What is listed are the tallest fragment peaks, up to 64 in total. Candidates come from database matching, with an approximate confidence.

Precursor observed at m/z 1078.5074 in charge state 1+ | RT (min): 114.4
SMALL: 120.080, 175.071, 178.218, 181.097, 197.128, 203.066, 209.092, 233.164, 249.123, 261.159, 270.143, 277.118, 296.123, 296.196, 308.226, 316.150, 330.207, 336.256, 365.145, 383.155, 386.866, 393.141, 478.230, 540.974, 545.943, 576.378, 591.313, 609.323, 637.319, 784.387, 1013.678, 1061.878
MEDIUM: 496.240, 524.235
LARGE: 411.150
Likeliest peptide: (pyro)-QPSDLIFEF
Certainty: firm
Could also be: none found
Molecular formula: C52H71N9O16 | Precursor mass error: -1.6 ppm | Intensity explained: 85% | Order not shown by the fragments: Q1-P2, E8-F9
Assignments: F immonium at 120.080; internal SD-CO at 175.071; a2 at 181.097; internal SD at 203.066; b2 at 209.092; internal IF-CO at 233.164; internal IF at 261.159; y2-H2O at 277.118; b3 at 296.123; internal SDL at 316.150; a4 at 383.155; b4-H2O at 393.141; b4 at 411.150; a5 at 496.240; b5 at 524.235; a6 at 609.323; b6 at 637.319; b7 at 784.387

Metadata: The sample comes from Homo sapiens. Experimental condition: extract: HLA-I bound peptides (immunoprecipitation). Proteolytic digestion was not part of the sample preparation. Instrument: Orbitrap Fusion Lumos (fragmentation by HCD).